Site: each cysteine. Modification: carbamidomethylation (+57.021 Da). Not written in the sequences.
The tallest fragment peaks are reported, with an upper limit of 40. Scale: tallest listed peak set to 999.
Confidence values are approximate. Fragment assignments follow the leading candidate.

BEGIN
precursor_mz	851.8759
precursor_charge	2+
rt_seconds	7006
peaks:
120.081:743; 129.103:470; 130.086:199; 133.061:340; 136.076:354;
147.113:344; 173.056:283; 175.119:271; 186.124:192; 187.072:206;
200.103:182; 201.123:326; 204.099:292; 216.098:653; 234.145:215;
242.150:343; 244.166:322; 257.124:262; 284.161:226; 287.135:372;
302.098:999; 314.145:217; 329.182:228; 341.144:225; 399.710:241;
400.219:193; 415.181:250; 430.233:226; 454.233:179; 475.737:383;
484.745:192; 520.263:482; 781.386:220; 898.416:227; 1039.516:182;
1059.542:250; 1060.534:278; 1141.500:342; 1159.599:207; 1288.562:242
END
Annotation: F immonium at 120.081, y1-H2O at 129.103, y1-NH3 at 130.086, y1 at 147.113, b2 at 173.056, y2 at 234.145, b3 at 302.098, b4 at 415.181, y8 at 898.416, y10 at 1141.500, y11 at 1288.562
Plausible peptides:
  DGELFDQSFDSVESK 0.99
PTMs: none
Elemental formula: C73H107N17O30
Theoretical neutral mass: 1701.7370 Da
Error: +0.2 ppm
Explained intensity: 35%
Cleavages seen: 7 of 14
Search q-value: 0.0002
Residues whose order the peaks leave open: D1-G2, D6-Q7, S8-E13

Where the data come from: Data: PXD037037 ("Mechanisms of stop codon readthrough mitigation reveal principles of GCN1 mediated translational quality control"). Species in the dataset: Caenorhabditis elegans and Homo sapiens. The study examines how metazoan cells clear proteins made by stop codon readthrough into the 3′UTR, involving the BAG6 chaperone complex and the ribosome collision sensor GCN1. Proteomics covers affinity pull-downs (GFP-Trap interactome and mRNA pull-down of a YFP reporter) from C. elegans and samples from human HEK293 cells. The protease here was trypsin. Acquisition details: instrument Q Exactive HF, fragmentation HCD.